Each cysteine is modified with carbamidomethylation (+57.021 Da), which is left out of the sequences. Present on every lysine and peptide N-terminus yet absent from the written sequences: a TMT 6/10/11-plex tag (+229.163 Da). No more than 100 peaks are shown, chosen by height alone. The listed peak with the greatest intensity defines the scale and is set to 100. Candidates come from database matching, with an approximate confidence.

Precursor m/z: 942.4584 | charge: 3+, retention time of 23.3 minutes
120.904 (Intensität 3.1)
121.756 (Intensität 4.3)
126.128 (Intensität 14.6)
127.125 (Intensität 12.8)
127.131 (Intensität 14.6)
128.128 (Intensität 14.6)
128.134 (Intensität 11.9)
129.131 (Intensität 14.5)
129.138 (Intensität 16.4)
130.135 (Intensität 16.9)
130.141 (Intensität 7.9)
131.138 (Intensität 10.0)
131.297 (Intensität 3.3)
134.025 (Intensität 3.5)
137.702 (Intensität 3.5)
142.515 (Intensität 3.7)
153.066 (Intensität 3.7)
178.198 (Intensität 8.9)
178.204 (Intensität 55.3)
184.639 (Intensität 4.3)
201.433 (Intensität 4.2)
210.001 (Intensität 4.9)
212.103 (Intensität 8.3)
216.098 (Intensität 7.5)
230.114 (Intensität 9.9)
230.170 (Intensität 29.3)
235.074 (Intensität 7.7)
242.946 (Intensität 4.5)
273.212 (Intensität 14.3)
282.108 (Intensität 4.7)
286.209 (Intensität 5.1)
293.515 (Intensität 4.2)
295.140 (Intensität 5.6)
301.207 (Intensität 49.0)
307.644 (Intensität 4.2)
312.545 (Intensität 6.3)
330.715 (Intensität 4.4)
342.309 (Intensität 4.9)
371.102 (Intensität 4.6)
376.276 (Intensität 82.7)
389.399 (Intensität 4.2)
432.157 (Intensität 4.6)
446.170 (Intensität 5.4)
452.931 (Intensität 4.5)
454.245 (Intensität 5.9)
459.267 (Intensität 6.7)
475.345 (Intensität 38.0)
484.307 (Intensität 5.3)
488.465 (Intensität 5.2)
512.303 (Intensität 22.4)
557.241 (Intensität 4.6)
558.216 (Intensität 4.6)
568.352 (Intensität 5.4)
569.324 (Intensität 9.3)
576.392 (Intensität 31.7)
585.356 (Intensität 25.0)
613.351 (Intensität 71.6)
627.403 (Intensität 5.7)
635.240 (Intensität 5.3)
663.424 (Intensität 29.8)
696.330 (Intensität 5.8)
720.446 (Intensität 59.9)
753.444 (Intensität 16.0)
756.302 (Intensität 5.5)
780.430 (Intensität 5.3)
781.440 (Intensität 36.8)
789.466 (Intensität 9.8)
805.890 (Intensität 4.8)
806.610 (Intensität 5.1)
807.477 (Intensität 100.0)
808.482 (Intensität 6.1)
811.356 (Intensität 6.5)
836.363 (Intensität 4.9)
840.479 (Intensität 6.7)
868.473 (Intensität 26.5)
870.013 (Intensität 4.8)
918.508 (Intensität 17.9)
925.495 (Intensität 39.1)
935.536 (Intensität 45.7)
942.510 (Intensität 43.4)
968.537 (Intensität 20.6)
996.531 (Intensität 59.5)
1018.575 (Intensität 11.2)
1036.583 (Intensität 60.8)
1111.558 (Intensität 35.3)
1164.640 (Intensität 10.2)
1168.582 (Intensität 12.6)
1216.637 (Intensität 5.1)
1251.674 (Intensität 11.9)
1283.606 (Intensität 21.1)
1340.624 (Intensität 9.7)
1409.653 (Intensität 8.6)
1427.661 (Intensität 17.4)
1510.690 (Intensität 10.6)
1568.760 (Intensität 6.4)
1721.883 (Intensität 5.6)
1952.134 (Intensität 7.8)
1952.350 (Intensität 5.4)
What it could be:
1) APNTPASGAN[+0.9840]GDGSM[+15.9949]SQTQSGSTVK, 99%
Modifications: deamidation on N10 and oxidation on M15
Mass error: -0.6 ppm
Intensity explained: 79%
Backbone bonds with an ion: 22 of 24
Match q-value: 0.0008
Protein's organism: Achromobacter lyticus
Measured neutral mass: 2824.353 Da
Order not shown by the fragments: P2-N3, P5-A6
Fragment annotation: 376.276 (y1), 475.345 (y2), 576.392 (y3), 663.424 (y4), 720.446 (y5), 807.477 (y6), 935.536 (y7), 1036.583 (y8), 1164.640 (y9), 1251.674 (y10), 301.207 (b1), 512.303 (b3), 613.351 (b4), 781.440 (b6), 868.473 (b7), 925.495 (b8), 996.531 (b9), 1111.558 (b10), 1168.582 (b11), 1283.606 (b12), 1340.624 (b13), 1427.661 (b14), 789.466 (y6-H2O), 918.508 (y7-NH3), 459.267 (y7-H2O++), 1018.575 (y8-H2O), 1409.653 (b14-H2O), 1510.690 (b15-CH4SO), 273.212 (a1), 484.307 (a3), 585.356 (a4), 753.444 (a6), 840.479 (a7), 968.537 (a9), 212.103 (internal-PN), 216.098 (internal-NT), 230.114 (internal-QT), 235.074 (internal-SM[+15.9949]), 230.170 (cleaved tag), 126.128 (reporter ion), 127.125 (reporter ion), 127.131 (reporter ion), 128.128 (reporter ion), 128.134 (reporter ion), 129.131 (reporter ion), 129.138 (reporter ion), 130.135 (reporter ion), 130.141 (reporter ion), 131.138 (reporter ion), 808.482 (y6 iso1)

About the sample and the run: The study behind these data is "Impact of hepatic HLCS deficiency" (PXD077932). Biological source: Mus musculus. Recorded for this sample: run type: fraction series; material: liver; genotype: Hlcs floxed; time: 24 h fasted; tmt mix: eGFP-injected control and iCre-injected Hlcs liver knockout; fraction: 2. Enzyme used for proteolysis: trypsin. The measurements used Orbitrap Fusion Lumos as the mass spectrometer and HCD for fragmentation.